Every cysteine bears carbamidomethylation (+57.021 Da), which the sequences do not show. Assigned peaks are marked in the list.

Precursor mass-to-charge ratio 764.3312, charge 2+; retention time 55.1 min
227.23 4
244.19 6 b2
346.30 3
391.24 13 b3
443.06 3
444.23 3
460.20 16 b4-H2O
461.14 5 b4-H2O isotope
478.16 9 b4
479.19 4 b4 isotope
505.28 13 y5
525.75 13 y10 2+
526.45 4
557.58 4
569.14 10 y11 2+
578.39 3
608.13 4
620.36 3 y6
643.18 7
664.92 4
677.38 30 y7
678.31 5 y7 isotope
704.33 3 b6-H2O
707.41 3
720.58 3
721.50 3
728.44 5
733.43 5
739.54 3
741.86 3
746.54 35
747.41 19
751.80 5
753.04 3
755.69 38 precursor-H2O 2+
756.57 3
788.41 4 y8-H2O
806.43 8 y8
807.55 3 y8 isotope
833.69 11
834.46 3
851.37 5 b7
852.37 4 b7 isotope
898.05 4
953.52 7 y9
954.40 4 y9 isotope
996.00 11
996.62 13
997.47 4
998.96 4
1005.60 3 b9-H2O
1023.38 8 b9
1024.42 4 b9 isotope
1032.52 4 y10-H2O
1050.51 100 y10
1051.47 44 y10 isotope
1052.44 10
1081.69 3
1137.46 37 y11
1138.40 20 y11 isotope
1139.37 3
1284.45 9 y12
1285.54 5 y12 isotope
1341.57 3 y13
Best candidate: WGFSPFEGDGN(-17.03)GFK, medium

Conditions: The biological material was derived from Verticillium longisporum. Digestion of the proteins employed trypsin. Mass spectrometer LTQ Orbitrap Velos, fragmentation CID. The fragment scans are low resolution (about ±0.5 m/z).